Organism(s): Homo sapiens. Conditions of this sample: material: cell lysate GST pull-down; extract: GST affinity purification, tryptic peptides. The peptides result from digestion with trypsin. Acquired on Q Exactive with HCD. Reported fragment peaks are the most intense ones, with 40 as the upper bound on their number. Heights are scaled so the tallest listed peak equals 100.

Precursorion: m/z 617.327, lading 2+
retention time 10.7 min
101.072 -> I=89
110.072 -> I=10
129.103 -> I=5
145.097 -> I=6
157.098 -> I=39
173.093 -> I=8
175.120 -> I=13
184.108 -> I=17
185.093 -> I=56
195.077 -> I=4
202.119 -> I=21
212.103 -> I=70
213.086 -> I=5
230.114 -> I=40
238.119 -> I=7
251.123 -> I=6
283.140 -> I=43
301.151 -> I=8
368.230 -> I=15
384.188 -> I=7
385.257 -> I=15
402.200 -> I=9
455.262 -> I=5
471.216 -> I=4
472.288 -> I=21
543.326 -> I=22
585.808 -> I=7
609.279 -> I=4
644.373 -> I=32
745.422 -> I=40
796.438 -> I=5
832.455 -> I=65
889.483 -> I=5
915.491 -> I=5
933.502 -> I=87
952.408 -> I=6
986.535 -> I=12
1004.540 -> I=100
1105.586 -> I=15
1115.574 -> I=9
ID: [Carbamidomethyl]-ATATSTTASPLR
Est. probability: 85%
PTMs: carbamidomethylation on the N-terminus
Backbone bonds with an ion: 10 of 11
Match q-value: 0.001
Source protein: Prolyl hydroxylase EGLN2 (EGLN2, Q96KS0)
Organism: Homo sapiens
Explained peaks:
mz,ion
101.072,a1
145.097,int TA-CO
157.098,int SP-CO
173.093,int TA
175.120,y1
185.093,int SP
202.119,a2
212.103,b2-H2O
230.114,b2
283.140,b3-H2O
301.151,b3
368.230,y3-NH3
384.188,b4-H2O
385.257,y3
402.200,b4
455.262,y4-NH3
471.216,b5-H2O
472.288,y4
543.326,y5
644.373,y6
745.422,y7
832.455,y8
915.491,y9-H2O
933.502,y9
986.535,y10-H2O
1004.540,y10
1105.586,y11